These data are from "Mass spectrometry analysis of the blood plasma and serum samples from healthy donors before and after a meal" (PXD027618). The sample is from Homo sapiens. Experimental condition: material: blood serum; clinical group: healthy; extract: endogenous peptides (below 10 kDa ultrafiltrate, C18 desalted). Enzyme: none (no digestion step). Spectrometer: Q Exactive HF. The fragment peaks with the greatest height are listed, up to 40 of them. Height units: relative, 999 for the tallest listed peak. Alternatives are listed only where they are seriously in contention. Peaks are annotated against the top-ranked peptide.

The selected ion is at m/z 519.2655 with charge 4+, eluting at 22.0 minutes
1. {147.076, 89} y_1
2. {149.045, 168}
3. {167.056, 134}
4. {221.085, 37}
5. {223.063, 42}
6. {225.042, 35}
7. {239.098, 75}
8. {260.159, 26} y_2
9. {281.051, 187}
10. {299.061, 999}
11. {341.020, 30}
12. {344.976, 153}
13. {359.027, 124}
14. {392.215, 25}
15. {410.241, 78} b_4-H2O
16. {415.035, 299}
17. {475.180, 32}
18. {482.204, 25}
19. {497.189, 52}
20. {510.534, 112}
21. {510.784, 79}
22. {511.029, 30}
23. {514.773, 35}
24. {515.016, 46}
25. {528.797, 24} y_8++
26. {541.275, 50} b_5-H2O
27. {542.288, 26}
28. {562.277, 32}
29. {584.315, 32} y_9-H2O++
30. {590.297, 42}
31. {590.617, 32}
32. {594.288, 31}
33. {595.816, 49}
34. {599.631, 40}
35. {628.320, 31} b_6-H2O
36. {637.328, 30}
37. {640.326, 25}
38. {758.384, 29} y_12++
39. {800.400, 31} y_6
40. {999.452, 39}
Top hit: EAKVMSNEEKKFQQHIQ
Confidence: 0.90
Modifications: none
Chemical formula: C89H144N26O29S
Theoretical neutral mass: 2073.0313 Da
Protein match: Serine/threonine-protein kinase TAO1 (TAOK1, Q7L7X3)
Taxon: Homo sapiens
Residues the ladder does not order: E1-M5, S6-E9, F12-H15